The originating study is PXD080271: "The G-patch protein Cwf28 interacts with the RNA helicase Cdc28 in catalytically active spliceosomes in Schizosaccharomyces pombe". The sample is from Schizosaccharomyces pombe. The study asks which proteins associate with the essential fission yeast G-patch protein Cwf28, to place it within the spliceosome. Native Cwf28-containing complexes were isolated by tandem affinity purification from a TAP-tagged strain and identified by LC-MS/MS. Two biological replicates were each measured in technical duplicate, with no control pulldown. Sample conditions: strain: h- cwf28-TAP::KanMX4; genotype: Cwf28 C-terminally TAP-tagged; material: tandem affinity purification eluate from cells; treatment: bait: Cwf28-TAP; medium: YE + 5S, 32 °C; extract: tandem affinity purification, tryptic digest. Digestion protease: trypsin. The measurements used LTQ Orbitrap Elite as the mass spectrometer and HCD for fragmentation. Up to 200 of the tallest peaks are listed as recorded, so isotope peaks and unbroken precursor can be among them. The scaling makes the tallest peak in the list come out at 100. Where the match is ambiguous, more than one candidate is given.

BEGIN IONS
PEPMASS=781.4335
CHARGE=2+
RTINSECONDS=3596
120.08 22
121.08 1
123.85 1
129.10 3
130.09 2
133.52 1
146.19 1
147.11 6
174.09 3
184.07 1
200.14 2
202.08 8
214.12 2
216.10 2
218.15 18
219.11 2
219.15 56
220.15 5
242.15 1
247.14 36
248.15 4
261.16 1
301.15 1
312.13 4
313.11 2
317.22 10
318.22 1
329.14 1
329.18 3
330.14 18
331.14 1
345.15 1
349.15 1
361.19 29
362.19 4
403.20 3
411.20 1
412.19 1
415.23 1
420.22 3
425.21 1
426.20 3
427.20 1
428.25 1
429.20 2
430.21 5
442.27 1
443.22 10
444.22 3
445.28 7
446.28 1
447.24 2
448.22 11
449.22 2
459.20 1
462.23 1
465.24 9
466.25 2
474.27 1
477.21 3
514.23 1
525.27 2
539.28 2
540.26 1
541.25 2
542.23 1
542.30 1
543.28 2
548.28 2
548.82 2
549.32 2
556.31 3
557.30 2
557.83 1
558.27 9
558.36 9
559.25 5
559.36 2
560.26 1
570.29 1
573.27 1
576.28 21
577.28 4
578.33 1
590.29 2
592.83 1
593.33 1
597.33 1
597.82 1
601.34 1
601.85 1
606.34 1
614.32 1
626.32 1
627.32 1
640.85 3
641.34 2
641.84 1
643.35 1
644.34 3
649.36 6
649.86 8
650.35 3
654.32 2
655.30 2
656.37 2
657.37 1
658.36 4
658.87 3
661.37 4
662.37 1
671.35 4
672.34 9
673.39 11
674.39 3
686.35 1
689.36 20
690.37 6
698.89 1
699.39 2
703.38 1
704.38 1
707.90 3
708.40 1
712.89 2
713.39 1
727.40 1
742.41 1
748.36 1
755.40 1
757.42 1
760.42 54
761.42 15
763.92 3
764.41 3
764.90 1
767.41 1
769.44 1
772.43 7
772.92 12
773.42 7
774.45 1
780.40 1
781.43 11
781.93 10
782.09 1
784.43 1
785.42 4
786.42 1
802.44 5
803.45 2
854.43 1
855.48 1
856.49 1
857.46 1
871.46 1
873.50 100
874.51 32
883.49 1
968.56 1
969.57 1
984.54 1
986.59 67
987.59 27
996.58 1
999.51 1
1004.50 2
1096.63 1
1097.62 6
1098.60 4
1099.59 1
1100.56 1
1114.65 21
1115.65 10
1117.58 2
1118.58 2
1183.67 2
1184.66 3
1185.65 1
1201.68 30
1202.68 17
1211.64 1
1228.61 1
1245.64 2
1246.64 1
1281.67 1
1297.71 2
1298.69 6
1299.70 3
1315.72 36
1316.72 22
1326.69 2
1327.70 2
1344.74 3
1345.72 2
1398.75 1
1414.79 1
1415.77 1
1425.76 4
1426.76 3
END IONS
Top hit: FVNSQILSDLQVAK [99%]
PTMs: none; Intensity explained: 86%; Backbone bonds with an ion: 13 of 13; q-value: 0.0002; Source protein: Pre-mRNA-splicing factor cwf2 (cwf2, P87126); Position in protein: 356-369; Species: Schizosaccharomyces pombe
Peak assignments: 873.50 = y8, 986.59 = y9, 219.15 = a2, 760.42 = y7, 247.14 = b2, 1315.72 = y12, 874.51 = y8 isotope, 1201.68 = y11, 361.19 = b3, 987.59 = y9 isotope, 1316.72 = y12 isotope, 120.08 = immonium F, 576.28 = b5, 1114.65 = y10, 689.36 = b6, 330.14 = int(NSQ), 218.15 = y2, 1202.68 = y11 isotope, 761.42 = y7 isotope, 772.92 = parent-NH3++, 448.22 = b4, 781.43 = parent++, 673.39 = y6, 781.93 = parent++ isotope, 317.22 = y3, 1115.65 = y10 isotope, 443.22 = int(NSQI), 558.27 = b5-H2O, 672.34 = b6-NH3, 558.36 = y5, 649.86 = y12-H2O++ isotope, 202.08 = int(NS), 445.28 = y4, 772.43 = parent-H2O++, 773.42 = parent-NH3++ isotope, 1298.69 = y12-NH3, 147.11 = y1, 690.37 = b6 isotope, 649.36 = y12-H2O++, 1097.62 = y10-NH3, 559.25 = b5-NH3, 802.44 = b7, 430.21 = b4-H2O, 220.15 = a2 isotope, 312.13 = int(NSQ-H2O), 671.35 = b6-H2O, 362.19 = b3 isotope, 658.36 = y12++, 661.37 = a6, 577.28 = b5 isotope, 785.42 = b7-NH3, 248.15 = b2 isotope, 174.09 = int(NS-CO), 1299.70 = y12-NH3 isotope, 658.87 = y12++ isotope, 129.10 = y1-H2O, 329.18 = int(SQI), 707.90 = y13++, 1184.66 = y11-NH3, 420.22 = a4, 216.10 = int(SQ), 214.12 = int(VN), 548.82 = y10-H2O++, 656.37 = y6-NH3, 1004.50 = b9, 559.36 = y5 isotope, 449.22 = b4 isotope, 1117.58 = b10, 1327.70 = b12-NH3, 548.28 = a5, 130.09 = y1-NH3, 1183.67 = y11-H2O, 1245.64 = b11, 200.14 = y2-H2O, 1118.58 = b10 isotope, 1297.71 = y12-H2O, 803.45 = b7 isotope, 549.32 = y10-H2O++ isotope, 786.42 = b7-NH3 isotope, 557.83 = y10++, 446.28 = y4 isotope, 784.43 = b7-H2O, 708.40 = y13++ isotope, 242.15 = int(QI), 428.25 = y4-NH3, 1096.63 = y10-H2O, 331.14 = int(NSQ) isotope, 301.15 = int(VNS), 560.26 = b5-NH3 isotope, 318.22 = y3 isotope, 774.45 = a7, 1246.64 = b11 isotope, 1100.56 = b10-NH3, 1228.61 = b11-NH3, 742.41 = y7-H2O, 601.34 = y11++, 184.07 = int(NS-H2O), 442.27 = int(SQIL), 657.37 = y6-NH3 isotope, 593.33 = y11-NH3++ isotope, 592.83 = y11-NH3++, 1414.79 = y13, 698.89 = y13-H2O++, 601.85 = y11++ isotope, 121.08 = immonium F isotope